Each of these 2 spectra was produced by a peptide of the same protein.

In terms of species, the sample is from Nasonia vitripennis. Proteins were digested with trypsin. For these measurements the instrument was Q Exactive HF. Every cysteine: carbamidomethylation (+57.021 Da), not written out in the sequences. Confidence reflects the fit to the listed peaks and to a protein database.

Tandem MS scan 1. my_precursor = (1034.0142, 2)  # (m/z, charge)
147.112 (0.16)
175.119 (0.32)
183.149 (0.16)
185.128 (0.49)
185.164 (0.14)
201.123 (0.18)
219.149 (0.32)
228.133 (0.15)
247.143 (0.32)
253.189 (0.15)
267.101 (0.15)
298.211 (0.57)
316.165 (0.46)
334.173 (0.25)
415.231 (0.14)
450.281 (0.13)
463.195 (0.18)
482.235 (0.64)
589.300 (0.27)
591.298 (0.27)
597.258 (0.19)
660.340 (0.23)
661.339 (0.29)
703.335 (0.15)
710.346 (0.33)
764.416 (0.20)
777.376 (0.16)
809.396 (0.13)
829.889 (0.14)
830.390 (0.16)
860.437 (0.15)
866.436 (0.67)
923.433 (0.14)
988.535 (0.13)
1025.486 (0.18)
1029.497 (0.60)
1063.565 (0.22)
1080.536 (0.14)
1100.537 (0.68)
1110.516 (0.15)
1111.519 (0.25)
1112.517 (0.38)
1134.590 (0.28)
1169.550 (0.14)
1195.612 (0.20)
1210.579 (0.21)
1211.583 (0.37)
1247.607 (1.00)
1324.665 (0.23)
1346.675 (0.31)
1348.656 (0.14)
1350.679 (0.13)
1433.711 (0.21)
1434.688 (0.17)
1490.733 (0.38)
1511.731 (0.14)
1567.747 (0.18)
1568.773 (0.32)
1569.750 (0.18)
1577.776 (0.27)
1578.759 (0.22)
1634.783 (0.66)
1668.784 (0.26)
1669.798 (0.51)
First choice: VFSVGSGSVFAYGVLDSGYR, probability 0.99
Peak identities: 175.119 = y1; 482.235 = y4; 597.258 = y5; 710.346 = y6; 866.436 = y8; 1029.497 = y9; 1100.537 = y10; 1247.607 = y11; 1346.675 = y12; 1433.711 = y13; 1490.733 = y14; 1634.783 = y16; 247.143 = b2; 334.173 = b3; 316.165 = b3-H2O; 415.231 = b4-H2O; 703.335 = b8-H2O; 219.149 = a2

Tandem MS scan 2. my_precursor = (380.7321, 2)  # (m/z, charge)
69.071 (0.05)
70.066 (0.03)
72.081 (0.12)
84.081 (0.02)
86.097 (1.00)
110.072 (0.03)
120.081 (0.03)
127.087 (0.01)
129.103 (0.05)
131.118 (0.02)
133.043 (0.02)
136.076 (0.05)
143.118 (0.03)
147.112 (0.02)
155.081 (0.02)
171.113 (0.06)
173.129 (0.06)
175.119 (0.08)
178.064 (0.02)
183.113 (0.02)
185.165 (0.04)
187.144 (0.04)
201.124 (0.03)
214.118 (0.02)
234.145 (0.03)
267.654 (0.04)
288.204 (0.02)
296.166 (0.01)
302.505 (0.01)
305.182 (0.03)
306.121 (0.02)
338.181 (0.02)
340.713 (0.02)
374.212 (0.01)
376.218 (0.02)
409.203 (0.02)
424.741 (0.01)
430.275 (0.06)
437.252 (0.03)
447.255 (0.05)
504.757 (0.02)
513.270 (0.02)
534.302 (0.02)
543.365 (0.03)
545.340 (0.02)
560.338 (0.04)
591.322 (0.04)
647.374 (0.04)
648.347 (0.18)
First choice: ISIAAASK, probability 0.99
Peak identities: 147.112 = y1; 234.145 = y2; 305.182 = y3; 376.218 = y4; 447.255 = y5; 560.338 = y6; 647.374 = y7; 201.124 = b2; 129.103 = y1-H2O; 183.113 = b2-H2O; 173.129 = a2; 214.118 = int(AAA); 84.081 = imm. K-NH3; 86.097 = imm. L/I
Further peaks fit a co-eluting peptide: IGGPVYR, charge 2, m/z 381.22; its peaks: 171.113 = b2; 175.119 = y1; 338.181 = y2; 437.252 = y3; 534.302 = y4; 591.322 = y5; 648.347 = y6

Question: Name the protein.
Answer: proteasome endopeptidase complex (A0A7M7T7S8).

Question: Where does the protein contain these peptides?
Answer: ISIAAASK (146-153), VFSVGSGSVFAYGVLDSGYR (197-216).

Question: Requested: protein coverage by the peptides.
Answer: covered=28; length=280 residues; coverage=10%